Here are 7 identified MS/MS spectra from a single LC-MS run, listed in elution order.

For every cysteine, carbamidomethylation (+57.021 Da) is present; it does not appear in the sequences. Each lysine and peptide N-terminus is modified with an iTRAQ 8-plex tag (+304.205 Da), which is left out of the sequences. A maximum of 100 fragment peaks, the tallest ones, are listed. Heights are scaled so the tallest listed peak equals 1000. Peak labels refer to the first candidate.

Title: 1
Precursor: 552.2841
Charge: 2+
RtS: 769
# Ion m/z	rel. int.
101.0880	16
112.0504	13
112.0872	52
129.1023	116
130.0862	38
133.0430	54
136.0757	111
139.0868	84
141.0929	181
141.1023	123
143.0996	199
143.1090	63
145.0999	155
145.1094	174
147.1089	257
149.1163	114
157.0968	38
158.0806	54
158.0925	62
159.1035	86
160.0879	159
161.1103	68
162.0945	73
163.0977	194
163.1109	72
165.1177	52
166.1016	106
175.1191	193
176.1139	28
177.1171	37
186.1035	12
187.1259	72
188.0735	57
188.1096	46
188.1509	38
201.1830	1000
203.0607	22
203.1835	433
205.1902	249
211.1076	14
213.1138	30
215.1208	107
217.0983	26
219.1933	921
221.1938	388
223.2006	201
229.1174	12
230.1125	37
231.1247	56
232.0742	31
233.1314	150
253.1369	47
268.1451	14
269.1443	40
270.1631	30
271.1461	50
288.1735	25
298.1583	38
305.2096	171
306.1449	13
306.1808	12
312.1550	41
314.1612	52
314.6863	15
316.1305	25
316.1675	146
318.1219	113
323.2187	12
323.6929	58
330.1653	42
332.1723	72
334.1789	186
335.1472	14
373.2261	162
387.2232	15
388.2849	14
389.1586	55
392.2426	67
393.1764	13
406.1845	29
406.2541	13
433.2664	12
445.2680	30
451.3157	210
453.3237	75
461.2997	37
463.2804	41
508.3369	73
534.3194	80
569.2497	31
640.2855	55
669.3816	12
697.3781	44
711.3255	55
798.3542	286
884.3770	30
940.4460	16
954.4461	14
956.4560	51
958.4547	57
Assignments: 175.1191 y1 | 305.2096 cleaved tag | 318.1219 y2-NH3 | 136.0757 immonium Y | 534.3194 b3 | 392.2426 b1 | 158.0925 y1-NH3 | 389.1586 y3-NH3 | 640.2855 y5 | 711.3255 y6 | 133.0430 immonium C(cam) | 112.0872 immonium R-NH3 | 697.3781 b4 | 463.2804 b2 | 569.2497 y4 | 445.2680 b2-H2O | 406.1845 y3 | 335.1472 y2 | 669.3816 a4
Candidate: SAAYACR via the M+1 peak (85%)

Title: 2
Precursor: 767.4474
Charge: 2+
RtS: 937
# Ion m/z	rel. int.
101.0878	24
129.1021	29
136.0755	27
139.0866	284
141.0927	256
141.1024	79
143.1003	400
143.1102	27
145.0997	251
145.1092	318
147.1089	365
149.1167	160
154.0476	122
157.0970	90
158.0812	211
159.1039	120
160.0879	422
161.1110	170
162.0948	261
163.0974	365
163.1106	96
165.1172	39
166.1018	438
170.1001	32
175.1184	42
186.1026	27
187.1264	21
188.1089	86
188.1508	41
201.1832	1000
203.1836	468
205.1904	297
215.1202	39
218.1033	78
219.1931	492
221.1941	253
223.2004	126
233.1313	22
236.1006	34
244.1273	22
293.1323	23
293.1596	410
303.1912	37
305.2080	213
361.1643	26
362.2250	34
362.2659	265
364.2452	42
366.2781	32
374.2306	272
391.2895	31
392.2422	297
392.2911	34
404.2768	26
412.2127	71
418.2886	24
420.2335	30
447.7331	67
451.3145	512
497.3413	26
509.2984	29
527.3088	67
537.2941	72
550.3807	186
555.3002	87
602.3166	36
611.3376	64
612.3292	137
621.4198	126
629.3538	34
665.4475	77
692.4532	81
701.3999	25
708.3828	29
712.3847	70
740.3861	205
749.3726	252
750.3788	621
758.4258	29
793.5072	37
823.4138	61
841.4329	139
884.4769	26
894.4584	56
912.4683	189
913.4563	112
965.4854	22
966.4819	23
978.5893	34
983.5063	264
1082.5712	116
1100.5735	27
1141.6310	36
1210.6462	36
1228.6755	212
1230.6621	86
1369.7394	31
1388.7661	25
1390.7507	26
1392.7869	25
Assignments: 451.3145 y1 | 392.2422 b1 | 983.5063 b7 | 305.2080 cleaved tag | 740.3861 b4 | 912.4683 b6 | 550.3807 y2 | 841.4329 b5 | 612.3292 b3 | 621.4198 y3 | 1082.5712 b8 | 555.3002 b2 | 692.4532 y4 | 537.2941 b2-H2O | 712.3847 a4 | 527.3088 a2 | 823.4138 b5-H2O | 894.4584 b6-H2O | 364.2452 a1 | 793.5072 y5 | 1141.6310 y8 | 978.5893 y7 | 758.4258 prec-NH3++ | 136.0755 immonium Y | 884.4769 a6 | 966.4819 b7-NH3 | 244.1273 internal TAA | 965.4854 b7-H2O
Candidate: SYGQTAAVK via the M+1 peak (99%)

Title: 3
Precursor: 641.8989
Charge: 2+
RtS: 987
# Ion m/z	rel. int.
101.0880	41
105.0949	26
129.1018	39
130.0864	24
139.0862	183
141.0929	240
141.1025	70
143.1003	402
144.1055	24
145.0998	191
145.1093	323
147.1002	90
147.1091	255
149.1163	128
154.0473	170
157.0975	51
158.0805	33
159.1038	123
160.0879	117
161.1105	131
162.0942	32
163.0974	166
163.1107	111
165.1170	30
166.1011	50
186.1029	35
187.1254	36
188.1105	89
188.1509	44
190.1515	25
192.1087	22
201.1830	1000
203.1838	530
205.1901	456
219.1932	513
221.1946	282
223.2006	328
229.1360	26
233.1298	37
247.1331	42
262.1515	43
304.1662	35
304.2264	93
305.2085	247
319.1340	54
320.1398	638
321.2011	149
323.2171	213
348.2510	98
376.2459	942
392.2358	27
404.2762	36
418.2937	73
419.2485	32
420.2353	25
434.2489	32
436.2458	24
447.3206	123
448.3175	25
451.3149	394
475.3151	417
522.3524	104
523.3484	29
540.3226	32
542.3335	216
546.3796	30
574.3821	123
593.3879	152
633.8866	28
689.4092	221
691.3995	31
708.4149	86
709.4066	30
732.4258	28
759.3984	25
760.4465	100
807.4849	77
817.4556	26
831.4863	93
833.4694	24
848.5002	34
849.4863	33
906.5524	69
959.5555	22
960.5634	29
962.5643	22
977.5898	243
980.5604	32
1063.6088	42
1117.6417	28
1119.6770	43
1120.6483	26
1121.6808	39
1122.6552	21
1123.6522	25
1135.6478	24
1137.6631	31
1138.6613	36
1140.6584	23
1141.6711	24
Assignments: 376.2459 b1 | 475.3151 b2 | 451.3149 y1 | 305.2085 cleaved tag | 689.4092 b4 | 593.3879 y3 | 574.3821 b3 | 447.3206 a2 | 522.3524 y2 | 760.4465 b5 | 348.2510 a1 | 831.4863 b6 | 708.4149 y4 | 807.4849 y5 | 906.5524 y6
Candidate: AVVDAAK via the M+1 peak (99%)

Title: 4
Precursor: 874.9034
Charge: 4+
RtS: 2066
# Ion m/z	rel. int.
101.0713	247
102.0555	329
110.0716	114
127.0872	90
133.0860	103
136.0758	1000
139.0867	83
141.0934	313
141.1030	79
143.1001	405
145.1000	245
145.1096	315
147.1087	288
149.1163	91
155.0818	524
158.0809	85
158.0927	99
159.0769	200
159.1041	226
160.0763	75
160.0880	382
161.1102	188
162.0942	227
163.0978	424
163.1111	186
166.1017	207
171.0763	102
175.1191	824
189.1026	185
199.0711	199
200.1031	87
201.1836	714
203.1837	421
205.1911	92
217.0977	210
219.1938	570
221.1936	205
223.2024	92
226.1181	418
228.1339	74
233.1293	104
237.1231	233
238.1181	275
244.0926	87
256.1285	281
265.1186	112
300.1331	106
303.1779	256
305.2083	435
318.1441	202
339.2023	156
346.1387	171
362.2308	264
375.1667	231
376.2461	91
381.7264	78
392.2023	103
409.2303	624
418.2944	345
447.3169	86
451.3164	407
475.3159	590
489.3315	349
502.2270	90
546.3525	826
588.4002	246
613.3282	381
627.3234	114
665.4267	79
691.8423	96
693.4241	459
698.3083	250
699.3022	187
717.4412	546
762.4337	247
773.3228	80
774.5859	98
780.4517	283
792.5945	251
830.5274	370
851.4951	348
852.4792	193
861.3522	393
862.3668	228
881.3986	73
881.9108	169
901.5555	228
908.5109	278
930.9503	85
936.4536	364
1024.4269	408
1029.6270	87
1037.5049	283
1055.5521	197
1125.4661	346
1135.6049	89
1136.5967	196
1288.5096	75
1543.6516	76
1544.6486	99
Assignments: 136.0758 immonium Y | 546.3525 b3 | 175.1191 y1 | 409.2303 y3 | 475.3159 b2 | 693.4241 b4 | 1024.4269 y7 | 861.3522 y6 | 851.4951 b6 | 1125.4661 y8 | 102.0555 immonium E | 780.4517 b5 | 256.1285 internal PGT | 908.5109 b7 | 238.1181 internal PGT-H2O | 362.2308 b1 | 698.3083 y5 | 762.4337 b5-H2O | 110.0716 immonium H | 392.2023 y3-NH3 | 158.0927 y1-NH3 | 1544.6486 y12 isotope | 447.3169 a2 | 665.4267 a4 | 1543.6516 y12
Candidate: GLAFSAGESFESTFSEPGTYTYYCEPHR via the M+2 peak (99%)

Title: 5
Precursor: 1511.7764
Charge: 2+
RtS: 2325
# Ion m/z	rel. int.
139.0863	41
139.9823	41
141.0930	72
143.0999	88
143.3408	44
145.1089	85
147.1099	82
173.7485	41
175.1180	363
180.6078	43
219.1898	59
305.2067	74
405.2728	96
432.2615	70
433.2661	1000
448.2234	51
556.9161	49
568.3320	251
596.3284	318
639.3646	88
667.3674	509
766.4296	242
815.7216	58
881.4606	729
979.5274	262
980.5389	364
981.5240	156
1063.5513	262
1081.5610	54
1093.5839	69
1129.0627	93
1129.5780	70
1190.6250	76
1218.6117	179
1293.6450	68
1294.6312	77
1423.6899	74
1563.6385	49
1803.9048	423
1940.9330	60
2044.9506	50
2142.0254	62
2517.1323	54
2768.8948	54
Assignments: 433.2661 b1 | 881.4606 b5 | 667.3674 b3 | 1803.9048 y17 | 980.5389 b6 | 175.1180 y1 | 596.3284 b2 | 979.5274 y9 | 1063.5513 b7-H2O | 568.3320 a2 | 766.4296 b4 | 1218.6117 b8 | 405.2728 a1 | 639.3646 a3 | 1093.5839 y10 | 1293.6450 y12 | 1940.9330 y18 | 1081.5610 b7
Candidate: QYAVDVTHPGQVEAENTGVMGVFLR via the M+1 peak (99%)

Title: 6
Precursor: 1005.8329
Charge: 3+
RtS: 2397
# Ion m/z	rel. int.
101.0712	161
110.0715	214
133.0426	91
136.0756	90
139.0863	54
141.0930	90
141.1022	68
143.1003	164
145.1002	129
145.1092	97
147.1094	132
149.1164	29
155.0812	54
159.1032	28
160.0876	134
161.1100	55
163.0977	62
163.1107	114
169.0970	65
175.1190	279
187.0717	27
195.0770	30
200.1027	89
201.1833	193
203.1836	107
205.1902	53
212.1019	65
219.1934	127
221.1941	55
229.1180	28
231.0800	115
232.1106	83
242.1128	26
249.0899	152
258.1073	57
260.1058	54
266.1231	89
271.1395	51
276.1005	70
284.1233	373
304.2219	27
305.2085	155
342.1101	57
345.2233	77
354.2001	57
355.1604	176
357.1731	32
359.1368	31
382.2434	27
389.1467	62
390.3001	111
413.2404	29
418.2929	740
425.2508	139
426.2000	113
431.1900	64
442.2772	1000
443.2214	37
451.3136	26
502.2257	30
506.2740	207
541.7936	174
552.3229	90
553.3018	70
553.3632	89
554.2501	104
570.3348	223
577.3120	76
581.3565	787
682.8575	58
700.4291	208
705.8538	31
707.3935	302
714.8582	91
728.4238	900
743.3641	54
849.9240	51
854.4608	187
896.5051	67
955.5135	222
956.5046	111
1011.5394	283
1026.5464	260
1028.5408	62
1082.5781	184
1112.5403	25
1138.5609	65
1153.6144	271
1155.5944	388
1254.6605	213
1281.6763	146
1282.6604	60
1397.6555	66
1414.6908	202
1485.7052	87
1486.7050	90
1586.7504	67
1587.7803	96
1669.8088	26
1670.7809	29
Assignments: 442.2772 y4 | 728.4238 b3 | 581.3565 b2 | 418.2929 b1 | 1155.5944 y10 | 284.1233 internal PAD | 707.3935 y6 | 1011.5394 b6 | 175.1190 y1 | 1153.6144 b8 | 1026.5464 y9 | 570.3348 y5 | 955.5135 y8 | 110.0715 immonium H | 1254.6605 y11 | 700.4291 a3 | 1414.6908 y12 | 854.4608 y7 | 1082.5781 b7 | 355.1604 internal PADA | 101.0712 immonium Q | 249.0899 internal M(+15.99)T | 1281.6763 b9 | 425.2508 y4-NH3 | 231.0800 internal M(+15.99)T-H2O | 426.2000 internal PADAA | 390.3001 a1 | 133.0426 immonium C(cam) | 136.0756 immonium Y | 1486.7050 y13 isotope | 200.1027 internal AQ | 553.3632 a2 | 266.1231 internal HQ | 1485.7052 y13 | 232.1106 internal CV-CO | 345.2233 y3 | 553.3018 y5-NH3 | 276.1005 internal QM(+15.99) | 141.1022 internal PA-CO | 1586.7504 y14 | 896.5051 b5 | 1397.6555 y12-NH3 | 169.0970 internal PA | 1138.5609 y10-NH3 | 431.1900 internal FPAD | 389.1467 internal CVE | 258.1073 internal ADA | 354.2001 y6++ | 260.1058 internal CV | 743.3641 y13++ | 155.0812 internal PG | 271.1395 internal AAQ | 229.1180 internal VE | 187.0717 internal AD | 1669.8088 y15-CH4SO
Candidate: LYFPADAAQM(+15.99)TACVEATFHQPGLR via the M+1 peak (99%)

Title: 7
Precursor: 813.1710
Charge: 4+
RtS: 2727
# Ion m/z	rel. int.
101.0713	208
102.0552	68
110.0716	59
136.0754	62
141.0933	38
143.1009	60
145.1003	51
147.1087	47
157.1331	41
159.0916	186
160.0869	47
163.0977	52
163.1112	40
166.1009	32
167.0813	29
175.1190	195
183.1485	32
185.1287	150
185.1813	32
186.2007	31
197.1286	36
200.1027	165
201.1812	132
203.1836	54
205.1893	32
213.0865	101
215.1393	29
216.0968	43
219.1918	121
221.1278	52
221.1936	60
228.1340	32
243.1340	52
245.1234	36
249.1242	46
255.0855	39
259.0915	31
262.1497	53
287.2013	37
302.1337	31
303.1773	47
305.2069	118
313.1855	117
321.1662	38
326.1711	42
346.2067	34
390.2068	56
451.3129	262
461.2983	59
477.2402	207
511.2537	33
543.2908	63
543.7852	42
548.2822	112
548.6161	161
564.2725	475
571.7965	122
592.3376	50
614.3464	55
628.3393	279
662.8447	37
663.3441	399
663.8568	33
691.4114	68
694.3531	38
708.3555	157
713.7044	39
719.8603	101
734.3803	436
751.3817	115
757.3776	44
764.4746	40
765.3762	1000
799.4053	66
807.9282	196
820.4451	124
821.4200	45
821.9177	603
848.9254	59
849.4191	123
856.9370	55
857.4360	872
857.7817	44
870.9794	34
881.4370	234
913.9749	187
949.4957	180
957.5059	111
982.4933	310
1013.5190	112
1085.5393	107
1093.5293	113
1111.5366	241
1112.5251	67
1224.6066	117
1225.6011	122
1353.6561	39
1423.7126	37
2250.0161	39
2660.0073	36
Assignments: 765.3762 b11++ | 857.4360 b13++ | 821.9177 b12++ | 564.2725 y5 | 734.3803 y7 | 663.3441 y6 | 982.4933 y9 | 628.3393 b9++ | 1111.5366 y10 | 881.4370 y8 | 101.0713 immonium Q | 477.2402 y4 | 175.1190 y1 | 913.9749 b14++ | 949.4957 b15++ | 200.1027 internal AQ | 708.3555 b10++ | 185.1287 internal LA | 820.4451 b5 | 1225.6011 y11 isotope | 571.7965 b8++ | 313.1855 internal LAQ | 1224.6066 y11 | 1093.5293 y10-H2O | 1013.5190 b16++ | 957.5059 b6 | 102.0552 immonium E | 691.4114 b4 | 543.2908 b7++ | 461.2983 b2 | 848.9254 b13-NH3++ | 110.0716 immonium H | 390.2068 y3 | 262.1497 y2 | 221.1278 internal TF-CO | 243.1340 internal IQ(+0.98) | 592.3376 b3 | 249.1242 internal TF | 216.0968 internal SQ | 157.1331 internal LA-CO | 1423.7126 y13 | 245.1234 y2-NH3 | 228.1340 internal NL | 215.1393 internal IQ(+0.98)-CO
Candidate: GVMVEHQGLCNLALAQIQ(+0.98)TFAVSSQSR (90%)

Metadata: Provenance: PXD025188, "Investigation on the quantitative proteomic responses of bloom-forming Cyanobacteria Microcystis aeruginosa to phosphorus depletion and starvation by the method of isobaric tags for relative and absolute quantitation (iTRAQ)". Organism(s): Microcystis aeruginosa. Sample conditions: strain: FACHB-905; material: cells; medium: BG-11 with varied phosphorus; time: 7 days; mixed conditions: phosphorus 5.4 mg/L (2 replicates), 0.054 mg/L (3 replicates), 0 mg/L (3 replicates); fraction: SCX fraction 8. Protease: trypsin. Mass spectrometer Q Exactive HF, fragmentation HCD.